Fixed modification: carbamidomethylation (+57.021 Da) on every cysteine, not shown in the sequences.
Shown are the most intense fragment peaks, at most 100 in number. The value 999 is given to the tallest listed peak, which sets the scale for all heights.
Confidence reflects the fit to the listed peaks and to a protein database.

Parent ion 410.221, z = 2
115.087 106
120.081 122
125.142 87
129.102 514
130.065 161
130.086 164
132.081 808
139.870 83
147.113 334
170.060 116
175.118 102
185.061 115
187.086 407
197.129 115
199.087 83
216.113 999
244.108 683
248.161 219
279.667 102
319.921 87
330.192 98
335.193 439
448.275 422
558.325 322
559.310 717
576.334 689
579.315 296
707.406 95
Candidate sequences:
* GWQLSTK: near certain
Modified residues: none; Formula: C37H58N10O11; Calculated monoisotopic mass: 818.4287 Da; Intensity explained: 66%; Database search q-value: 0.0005; Protein: Putative ATP-dependent RNA helicase DHX57 (DHX57, Q6P158); Protein positions: 1130-1136; Organism: Homo sapiens; Neutral mass: 818.427 Da; Residues whose order the peaks leave open: G1-W2
Peak annotations: 129.102 y1-H2O, 130.086 y1-NH3, 147.113 y1, 216.113 a2, 244.108 b2, 248.161 y2, 279.667 y5-H2O++, 335.193 y3, 448.275 y4, 558.325 y5-H2O, 559.310 y5-NH3, 576.334 y5

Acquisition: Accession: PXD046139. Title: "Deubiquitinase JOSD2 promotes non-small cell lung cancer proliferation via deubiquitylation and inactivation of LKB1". Organism of origin: Homo sapiens. Conditions of this sample: material: cell lysate affinity pull-down. The proteins had been digested by trypsin. Note that the data were acquired on Q Exactive Plus with HCD fragmentation.